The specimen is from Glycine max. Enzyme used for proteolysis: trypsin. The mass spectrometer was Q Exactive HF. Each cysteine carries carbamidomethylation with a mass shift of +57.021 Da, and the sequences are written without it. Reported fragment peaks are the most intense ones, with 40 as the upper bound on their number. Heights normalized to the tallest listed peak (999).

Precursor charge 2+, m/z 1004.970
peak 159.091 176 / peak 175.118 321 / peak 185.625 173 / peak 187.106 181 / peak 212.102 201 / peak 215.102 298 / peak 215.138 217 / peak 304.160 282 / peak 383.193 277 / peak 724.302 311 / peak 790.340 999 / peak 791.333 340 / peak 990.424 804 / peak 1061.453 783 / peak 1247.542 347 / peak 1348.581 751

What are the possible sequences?
DVVSFLTWAAEPEMEER (99%)

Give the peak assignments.
m/z 790.340: y(6)
m/z 990.424: y(8)
m/z 1061.453: y(9)
m/z 1348.581: y(11)
m/z 1247.542: y(10)
m/z 175.118: y(1)
m/z 215.102: b(2)
m/z 304.160: y(2)
m/z 383.193: b(4)-H2O
m/z 215.138: int. LT
m/z 187.106: a(2)
m/z 159.091: imm W